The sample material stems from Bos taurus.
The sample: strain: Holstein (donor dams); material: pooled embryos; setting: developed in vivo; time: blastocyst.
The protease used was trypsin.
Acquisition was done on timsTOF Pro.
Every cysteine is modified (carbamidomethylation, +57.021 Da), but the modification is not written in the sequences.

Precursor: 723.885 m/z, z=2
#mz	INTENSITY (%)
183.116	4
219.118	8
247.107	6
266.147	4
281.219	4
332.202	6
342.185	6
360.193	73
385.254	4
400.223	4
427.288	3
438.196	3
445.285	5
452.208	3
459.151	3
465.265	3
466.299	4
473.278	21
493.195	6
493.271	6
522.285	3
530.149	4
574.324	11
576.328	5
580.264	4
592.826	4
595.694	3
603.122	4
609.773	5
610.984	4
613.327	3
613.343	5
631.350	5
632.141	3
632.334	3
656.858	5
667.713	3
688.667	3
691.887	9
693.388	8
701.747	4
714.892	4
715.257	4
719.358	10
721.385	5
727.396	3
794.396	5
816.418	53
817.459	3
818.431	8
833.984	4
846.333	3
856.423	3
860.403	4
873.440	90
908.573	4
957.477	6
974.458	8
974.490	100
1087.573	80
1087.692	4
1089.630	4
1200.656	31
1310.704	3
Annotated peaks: y4 493.27; y6 +PE 719.36; y7 +P 816.42; y8 +G 873.44; y9 +T 974.49; y10 +I 1087.57; y11 +I 1200.66; b2 +M(ox)V 247.11; b3 +I 360.19; b4 +I 473.28; b5 +T 574.32; b6 +G 631.35; y8-NH3 856.42; y9-NH3 957.48; b3-H2O 342.19; b6-H2O 613.34; a2 219.12; a3 332.20; a4 445.29; precursor-CH4SO++ 691.89; internal VIIT 427.29
Top candidate: M(ox)VIITGPPEAQFK
Confidence: 99%
Mods: oxidation on M1; Chemical formula: C66H107N15O19S; Monoisotopic mass: 1445.7588 Da; Matched intensity: 75%